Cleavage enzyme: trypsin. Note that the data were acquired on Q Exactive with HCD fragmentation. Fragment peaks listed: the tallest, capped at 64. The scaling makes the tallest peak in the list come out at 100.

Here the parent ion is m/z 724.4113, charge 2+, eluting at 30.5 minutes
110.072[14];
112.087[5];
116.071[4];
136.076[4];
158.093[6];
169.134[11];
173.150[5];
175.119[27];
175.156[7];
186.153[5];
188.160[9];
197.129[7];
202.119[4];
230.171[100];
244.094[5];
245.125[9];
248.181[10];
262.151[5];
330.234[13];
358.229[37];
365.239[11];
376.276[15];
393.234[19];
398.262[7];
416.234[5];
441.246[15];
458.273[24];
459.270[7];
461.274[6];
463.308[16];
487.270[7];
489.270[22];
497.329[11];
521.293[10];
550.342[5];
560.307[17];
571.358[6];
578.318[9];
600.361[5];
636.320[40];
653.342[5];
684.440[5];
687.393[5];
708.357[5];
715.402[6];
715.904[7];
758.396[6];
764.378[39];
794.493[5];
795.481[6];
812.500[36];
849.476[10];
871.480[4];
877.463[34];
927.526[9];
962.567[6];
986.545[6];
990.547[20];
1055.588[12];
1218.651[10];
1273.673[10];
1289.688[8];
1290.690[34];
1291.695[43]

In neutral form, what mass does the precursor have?
First m/z − 1.00728, then × 2: 1446.808 Da.

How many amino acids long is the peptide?
A total of 10 residues.

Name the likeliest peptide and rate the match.
[+229.1629]-YQDQLLPVSR
ID confidence: very strong, 99%
Other contenders: n/a

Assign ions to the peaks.
175.119 = y1, 262.151 = y2, 458.273 = y4, 571.358 = y5, 684.440 = y6, 812.500 = y7, 927.526 = y8, 1055.588 = y9, 393.234 = b1, 521.293 = b2, 636.320 = b3, 764.378 = b4, 877.463 = b5, 990.547 = b6, 158.093 = y1-NH3, 245.125 = y2-NH3, 441.246 = y4-NH3, 794.493 = y7-H2O, 795.481 = y7-NH3, 365.239 = a1, 715.402 = p-H2O 2+, 715.904 = p-NH3 2+, 169.134 = internal-PV-CO, 197.129 = internal-PV, 244.094 = internal-QD, 112.087 = imm. R-NH3, 136.076 = imm. Y, 230.171 = tag ion

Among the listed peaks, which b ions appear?
b1, b2, b3, b4, b5 and b6.

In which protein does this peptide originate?
Tryptase beta-2 (TPSB2, P20231), residues 97 to 106 (other genes whose proteins hold it: 2).

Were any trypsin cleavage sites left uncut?
None present.

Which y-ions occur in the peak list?
y1, y2, y4, y5, y6, y7, y8 and y9.